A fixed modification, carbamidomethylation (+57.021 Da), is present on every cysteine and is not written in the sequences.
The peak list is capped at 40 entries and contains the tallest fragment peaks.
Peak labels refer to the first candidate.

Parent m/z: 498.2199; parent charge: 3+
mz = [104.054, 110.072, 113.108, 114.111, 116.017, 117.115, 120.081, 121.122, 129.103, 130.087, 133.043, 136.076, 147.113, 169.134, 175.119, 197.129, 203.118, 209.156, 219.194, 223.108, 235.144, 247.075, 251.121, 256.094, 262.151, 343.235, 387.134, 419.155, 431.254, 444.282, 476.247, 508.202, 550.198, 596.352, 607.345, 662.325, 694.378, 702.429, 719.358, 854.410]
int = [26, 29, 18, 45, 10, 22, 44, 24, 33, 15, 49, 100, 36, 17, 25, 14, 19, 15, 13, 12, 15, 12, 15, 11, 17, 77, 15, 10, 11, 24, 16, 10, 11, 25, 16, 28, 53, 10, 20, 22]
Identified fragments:
immonium M	104.054
y(1)-H2O	129.103
y(1)-NH3	130.087
immonium C(cam)	133.043
immonium Y	136.076
y(1)	147.113
internal-PV-CO	169.134
internal-PV	197.129
b(2)	247.075
y(3)	343.235
b(4)-H2O	387.134
y(4)	444.282
b(5)-H2O	550.198
y(5)	607.345
y(6)	694.378
y(7)	854.410
Leading candidate: MDGTYACSYTPVK
Reliability: very strong, 99%
Modified residues: only the fixed ones
Formula: C64H97N15O22S2
Calculated mass: 1491.6374 Da
Matched intensity: 53%
Residues whose order the peaks leave open: M1-D2, G3-A6, P11-V12

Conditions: The analysed material came from Homo sapiens. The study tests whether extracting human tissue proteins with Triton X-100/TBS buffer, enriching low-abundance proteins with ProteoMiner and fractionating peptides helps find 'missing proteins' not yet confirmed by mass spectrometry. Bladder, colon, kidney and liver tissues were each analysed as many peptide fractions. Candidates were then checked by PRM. Conditions of this sample: material: kidney tissue; method: LC-MS/MS, Q Exactive HF. The digesting enzyme was trypsin. Fragmentation by HCD.